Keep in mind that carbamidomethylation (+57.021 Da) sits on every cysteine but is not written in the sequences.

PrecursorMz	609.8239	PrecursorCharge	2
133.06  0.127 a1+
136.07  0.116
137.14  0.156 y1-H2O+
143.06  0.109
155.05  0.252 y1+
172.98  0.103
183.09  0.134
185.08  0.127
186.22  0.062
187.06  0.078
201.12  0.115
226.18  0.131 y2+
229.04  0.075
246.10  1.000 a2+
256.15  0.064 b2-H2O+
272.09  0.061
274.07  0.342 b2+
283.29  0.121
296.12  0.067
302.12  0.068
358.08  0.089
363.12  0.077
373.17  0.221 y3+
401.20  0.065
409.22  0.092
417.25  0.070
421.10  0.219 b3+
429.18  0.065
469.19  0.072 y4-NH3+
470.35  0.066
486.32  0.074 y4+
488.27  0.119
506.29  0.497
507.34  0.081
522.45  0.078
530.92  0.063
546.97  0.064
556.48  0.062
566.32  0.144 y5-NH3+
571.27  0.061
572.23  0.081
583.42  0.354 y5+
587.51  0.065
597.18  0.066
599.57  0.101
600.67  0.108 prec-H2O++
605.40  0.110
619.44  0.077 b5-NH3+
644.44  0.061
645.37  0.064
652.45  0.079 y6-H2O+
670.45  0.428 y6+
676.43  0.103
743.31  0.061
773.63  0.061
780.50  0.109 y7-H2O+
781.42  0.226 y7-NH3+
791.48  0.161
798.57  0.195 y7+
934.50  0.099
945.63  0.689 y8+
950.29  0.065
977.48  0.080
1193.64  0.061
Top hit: CLFQSPLFAK[Label:13C(6)15N(2)]
Est. probability: 0.99
Chemical formula: C51[13C]6H87N11[15N]2O14S
Share of listed intensity explained: 56%
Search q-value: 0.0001
Organism: Homo sapiens

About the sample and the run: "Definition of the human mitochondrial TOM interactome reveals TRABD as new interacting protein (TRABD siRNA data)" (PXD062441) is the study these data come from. Origin (species): Homo sapiens. Conditions of this sample: strain: HEK293 Flp-In T-REx; material: whole cell lysate; medium: SILAC DMEM high glucose with 10% dialyzed FBS; time: 72 h after siRNA transfection; silac mix: TRABD siRNA versus non-targeting siRNA. Protease for the digest: trypsin. Fragmentation by HCD; spectra measured on Orbitrap Ascend. Fragment masses are of low resolution, good to about 0.5 m/z.